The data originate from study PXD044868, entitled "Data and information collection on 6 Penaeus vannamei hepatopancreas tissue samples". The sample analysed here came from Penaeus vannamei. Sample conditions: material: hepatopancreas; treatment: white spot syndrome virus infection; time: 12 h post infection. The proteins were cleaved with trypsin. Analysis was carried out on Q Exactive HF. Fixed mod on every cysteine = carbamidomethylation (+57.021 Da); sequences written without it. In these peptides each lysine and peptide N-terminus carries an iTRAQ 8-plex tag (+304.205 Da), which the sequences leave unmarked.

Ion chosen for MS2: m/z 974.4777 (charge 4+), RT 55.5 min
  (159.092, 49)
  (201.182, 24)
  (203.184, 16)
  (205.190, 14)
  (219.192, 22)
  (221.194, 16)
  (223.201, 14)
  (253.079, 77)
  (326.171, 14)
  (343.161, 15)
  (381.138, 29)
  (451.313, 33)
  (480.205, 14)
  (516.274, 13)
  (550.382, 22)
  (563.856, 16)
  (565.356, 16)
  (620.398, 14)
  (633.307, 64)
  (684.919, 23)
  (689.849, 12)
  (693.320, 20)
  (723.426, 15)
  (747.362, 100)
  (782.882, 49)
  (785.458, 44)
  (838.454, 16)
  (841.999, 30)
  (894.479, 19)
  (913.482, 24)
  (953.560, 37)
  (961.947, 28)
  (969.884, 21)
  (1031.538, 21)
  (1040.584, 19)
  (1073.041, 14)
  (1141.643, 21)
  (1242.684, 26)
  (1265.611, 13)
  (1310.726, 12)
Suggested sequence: YRDFTYDLDAWGDFPDLVQELHNDDVK - very likely
Mods: only the fixed ones; Molecular formula: C163[13C]14H256N42[15N]2O55; Calculated mass: 3893.8998 Da; Protein: Alpha glucosidase (C7M84_014136, A0A423SUA5); Residues: 323-349; Species: Penaeus vannamei; Order not fixed by the main ion series: Y1-D7, G12-D13, P15-L21, N23-D25
Annotation: 451.313 y1, 550.382 y2, 894.479 y5, 1031.538 y6, 516.274 y6(2+), 913.482 y13(2+), 1073.041 y16(2+), 1265.611 b7, 633.307 b7(2+), 689.849 b8(2+), 747.362 b9(2+), 782.882 b10(2+), 961.947 b13(2+), 326.171 internal-PDL, 159.092 W immonium